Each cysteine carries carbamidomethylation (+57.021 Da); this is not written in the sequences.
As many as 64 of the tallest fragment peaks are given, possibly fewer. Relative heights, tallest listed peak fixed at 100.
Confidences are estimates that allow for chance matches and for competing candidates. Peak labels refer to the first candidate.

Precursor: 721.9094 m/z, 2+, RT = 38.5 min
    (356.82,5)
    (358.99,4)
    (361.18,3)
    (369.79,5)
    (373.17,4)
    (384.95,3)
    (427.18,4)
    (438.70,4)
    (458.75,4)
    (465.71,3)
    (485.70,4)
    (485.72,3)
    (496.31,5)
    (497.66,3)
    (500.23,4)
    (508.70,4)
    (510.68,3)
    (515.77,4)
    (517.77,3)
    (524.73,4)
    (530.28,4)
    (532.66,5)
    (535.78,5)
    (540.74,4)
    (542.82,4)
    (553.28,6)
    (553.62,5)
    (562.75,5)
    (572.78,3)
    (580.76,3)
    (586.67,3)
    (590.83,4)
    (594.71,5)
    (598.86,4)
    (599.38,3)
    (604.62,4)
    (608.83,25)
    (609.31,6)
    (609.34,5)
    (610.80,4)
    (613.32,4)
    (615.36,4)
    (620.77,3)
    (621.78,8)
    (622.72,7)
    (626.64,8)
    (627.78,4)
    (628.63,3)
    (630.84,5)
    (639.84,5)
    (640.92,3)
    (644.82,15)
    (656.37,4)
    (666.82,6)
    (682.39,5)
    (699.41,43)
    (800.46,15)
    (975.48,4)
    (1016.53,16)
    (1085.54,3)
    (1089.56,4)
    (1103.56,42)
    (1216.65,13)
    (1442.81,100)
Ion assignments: b5-H2O 496.31; y11++ 608.83; y12-H2O++ 656.37; y6-NH3 682.39; y6 699.41; y7 800.46; y9 1016.53; y10-H2O 1085.54; y10 1103.56; y11 1216.65; precursor 1442.81
Shortlist:
1. LLLSSETPIEGRK	fairly high
Elemental formula: C63H111N17O21
Theoretical neutral mass: 1441.8140 Da
Mass error: -6.8 ppm
Explained intensity: 53%
Bonds covered: 5 of 12
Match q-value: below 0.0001
Protein match: Adipocyte plasma membrane-associated protein (APMAP, Q3T0E5)
Residues: 183-195
Protein's organism: Bos taurus

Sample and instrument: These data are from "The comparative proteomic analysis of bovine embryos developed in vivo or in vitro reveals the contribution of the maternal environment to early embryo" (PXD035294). Origin (species): Bos taurus. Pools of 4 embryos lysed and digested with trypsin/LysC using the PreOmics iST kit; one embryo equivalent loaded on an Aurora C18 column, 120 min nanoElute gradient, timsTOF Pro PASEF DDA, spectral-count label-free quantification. Sample conditions: material: pool of 4 embryos; time: 8-12 cell stage. The peptides come from proteins digested with trypsin. Source instrument: timsTOF.